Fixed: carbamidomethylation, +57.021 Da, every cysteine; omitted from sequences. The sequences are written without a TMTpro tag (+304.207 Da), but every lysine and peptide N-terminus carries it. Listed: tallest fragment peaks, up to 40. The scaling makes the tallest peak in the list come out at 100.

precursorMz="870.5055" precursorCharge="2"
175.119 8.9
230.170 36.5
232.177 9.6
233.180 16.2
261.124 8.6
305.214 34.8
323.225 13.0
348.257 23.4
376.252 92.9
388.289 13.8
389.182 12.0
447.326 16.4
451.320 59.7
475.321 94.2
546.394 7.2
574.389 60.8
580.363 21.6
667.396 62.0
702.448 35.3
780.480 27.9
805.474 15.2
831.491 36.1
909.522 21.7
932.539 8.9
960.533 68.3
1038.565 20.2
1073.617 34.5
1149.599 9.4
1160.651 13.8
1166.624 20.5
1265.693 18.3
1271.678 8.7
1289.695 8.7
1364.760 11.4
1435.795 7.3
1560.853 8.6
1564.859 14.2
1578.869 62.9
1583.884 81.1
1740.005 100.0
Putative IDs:
* AVVQEEISQ[+0.9840]K | 0.99
Calculated monoisotopic mass: 1738.9962 Da; Backbone bonds with an ion: 9 of 9; Protein match: Titin (TTN, Q8WZ42); Position in protein: 33893-33902; Species: Homo sapiens
Peak labels:
* 451.320 = y1 +K
* 580.363 = y2 +Q[+0.9840]
* 667.396 = y3 +S
* 780.480 = y4 +I
* 909.522 = y5 +E
* 1038.565 = y6 +E
* 1166.624 = y7 +Q
* 1265.693 = y8 +V
* 1364.760 = y9 +V
* 376.252 = b1 +A
* 475.321 = b2 +V
* 574.389 = b3 +V
* 702.448 = b4 +Q
* 831.491 = b5 +E
* 960.533 = b6 +E
* 1073.617 = b7 +I
* 1160.651 = b8 +S
* 1289.695 = b9 +Q[+0.9840]
* 1149.599 = y7-NH3
* 1271.678 = b9-H2O
* 348.257 = a1
* 447.326 = a2
* 546.394 = a3
* 932.539 = a6
* 1740.005 = precursor
* 305.214 = tag ion

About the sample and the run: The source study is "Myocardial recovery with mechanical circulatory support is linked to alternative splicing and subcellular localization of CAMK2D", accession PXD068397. organism=Homo sapiens. The proteins were cleaved with trypsin. Acquisition was done on Q Exactive HF-X. Where isotope peaks gave a fragment's charge, it was converted to its singly charged m/z.